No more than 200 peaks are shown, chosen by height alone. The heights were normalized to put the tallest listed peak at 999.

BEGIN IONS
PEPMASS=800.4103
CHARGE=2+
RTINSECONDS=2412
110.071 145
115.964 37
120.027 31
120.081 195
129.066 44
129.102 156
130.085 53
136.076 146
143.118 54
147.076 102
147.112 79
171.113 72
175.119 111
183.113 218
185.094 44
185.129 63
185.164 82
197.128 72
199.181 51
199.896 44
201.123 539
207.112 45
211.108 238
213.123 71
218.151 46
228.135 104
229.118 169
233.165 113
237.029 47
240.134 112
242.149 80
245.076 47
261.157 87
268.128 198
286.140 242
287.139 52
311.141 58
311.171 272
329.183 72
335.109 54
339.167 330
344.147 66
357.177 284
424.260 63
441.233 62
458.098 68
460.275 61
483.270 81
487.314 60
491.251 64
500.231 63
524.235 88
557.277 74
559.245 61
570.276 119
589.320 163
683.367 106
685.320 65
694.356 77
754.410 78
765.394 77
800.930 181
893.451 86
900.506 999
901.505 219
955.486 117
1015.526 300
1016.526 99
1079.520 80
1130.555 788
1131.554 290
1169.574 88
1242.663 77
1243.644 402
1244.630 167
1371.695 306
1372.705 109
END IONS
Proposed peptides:
#1 EVGAIDDPTIEELAK, 0.99
Modifications: none
Share of listed intensity explained: 62%
Bonds covered: 10 of 14
Source protein: DAK2 domain fusion protein YloV (ANACAC_00364, B0M9Z1)
Neutral mass: 1598.806 Da
Stretches of unproven order: E1-V2, P8-I10, E12-L13
Peaks accounted for: internal GA at 129.066; y1-H2O+ at 129.102; y1-NH3+ at 130.085; y1+ at 147.112; internal AI at 185.129; a2+ at 201.123; b2-H2O+ at 211.108; y2+ at 218.151; internal VGA at 228.135; b2+ at 229.118; internal GAI at 242.149; b3-H2O+ at 268.128; b3+ at 286.140; a4+ at 329.183; b4-H2O+ at 339.167; internal IDD at 344.147; b4+ at 357.177; internal PTIE at 441.233; y4+ at 460.275; y10-NH3++ at 557.277; internal PTIEE at 570.276; y5+ at 589.320; y8+ at 900.506; y8+ 13C at 901.505; y9+ at 1015.526; y9+ 13C at 1016.526; y10+ at 1130.555; y10+ 13C at 1131.554; y11+ at 1243.644; y13+ at 1371.695; y13+ 13C at 1372.705

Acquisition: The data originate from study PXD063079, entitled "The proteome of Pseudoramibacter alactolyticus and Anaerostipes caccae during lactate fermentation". The study covers Anaerostipes caccae and Pseudoramibacter alactolyticus. Conditions of this sample: material: cells; time: mid-exponential phase. Enzyme: trypsin. Instrument: Q Exactive, HCD.